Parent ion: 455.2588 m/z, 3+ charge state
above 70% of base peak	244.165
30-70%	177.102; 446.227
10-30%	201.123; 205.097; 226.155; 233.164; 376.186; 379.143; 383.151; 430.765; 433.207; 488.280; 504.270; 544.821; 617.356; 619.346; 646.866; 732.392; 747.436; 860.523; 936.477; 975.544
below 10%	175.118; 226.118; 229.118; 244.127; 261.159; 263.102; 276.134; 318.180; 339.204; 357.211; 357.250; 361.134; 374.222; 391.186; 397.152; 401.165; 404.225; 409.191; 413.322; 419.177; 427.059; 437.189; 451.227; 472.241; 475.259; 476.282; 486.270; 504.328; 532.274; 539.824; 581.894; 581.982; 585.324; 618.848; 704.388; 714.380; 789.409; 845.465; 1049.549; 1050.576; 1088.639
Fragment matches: 244.165 -> y2, 357.250 -> y3, 619.346 -> y5, 747.436 -> y6, 374.222 -> y6++, 860.523 -> y7, 430.765 -> y7++, 975.544 -> y8, 488.280 -> y8++, 1088.639 -> y9, 544.821 -> y9++, 646.866 -> y11++, 276.134 -> b3, 504.270 -> b9++, 226.155 -> y2-H2O, 318.180 -> internal GFL, 357.211 -> internal DLK, 376.186 -> internal FLD, 433.207 -> internal GFLD, 472.241 -> internal DLKD
Candidates:
#1 AGFLDLKDFLPK, confident
Modifications: none
Elemental formula: C66H102N14O17
Mass error: -0.1 ppm
Bond coverage: 8 of 11
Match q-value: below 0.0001
Neutral mass: 1362.755 Da
Order taken from the database: G2-F3, D8-F9, P11-K12

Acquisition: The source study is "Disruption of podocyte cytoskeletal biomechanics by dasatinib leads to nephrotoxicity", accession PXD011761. Sample source (organism): Mus musculus. Recorded for this sample: strain: conditionally immortalized mouse podocyte line; material: differentiated podocytes (cultured cells); treatment: dasatinib; dose: 2 µM; time: 1 h treatment; extract: phosphotyrosine immunoprecipitation, in-gel trypsin digest. The proteins underwent trypsin digestion. Instrument used: Q Exactive.